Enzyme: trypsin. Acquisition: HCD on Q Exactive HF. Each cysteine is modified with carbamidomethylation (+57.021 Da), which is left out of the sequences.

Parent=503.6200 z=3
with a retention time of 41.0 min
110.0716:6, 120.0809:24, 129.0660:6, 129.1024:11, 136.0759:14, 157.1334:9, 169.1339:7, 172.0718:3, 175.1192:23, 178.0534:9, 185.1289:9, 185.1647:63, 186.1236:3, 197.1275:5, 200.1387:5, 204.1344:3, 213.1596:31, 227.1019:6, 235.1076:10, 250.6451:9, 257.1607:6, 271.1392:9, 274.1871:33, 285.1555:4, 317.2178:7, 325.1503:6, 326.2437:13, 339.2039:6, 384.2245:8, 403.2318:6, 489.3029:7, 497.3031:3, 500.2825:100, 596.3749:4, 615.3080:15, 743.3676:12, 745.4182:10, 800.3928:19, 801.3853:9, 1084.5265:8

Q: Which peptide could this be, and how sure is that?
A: VILVGNLGQDPEVR 99%

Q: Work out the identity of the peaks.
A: 500.2825 -> y4, 185.1647 -> a2, 274.1871 -> y2, 213.1596 -> b2, 175.1192 -> y1, 800.3928 -> y7, 615.3080 -> y5, 326.2437 -> b3, 743.3676 -> y6, 250.6451 -> y4++, 271.1392 -> int. VGN, 384.2245 -> int. LVGN, 403.2318 -> y3, 227.1019 -> int. PE, 257.1607 -> y2-NH3, 285.1555 -> int. GNL, 596.3749 -> b6, 172.0718 -> int. GN

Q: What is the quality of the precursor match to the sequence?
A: A theoretical m/z of 503.6192 puts the error at +1.5 ppm.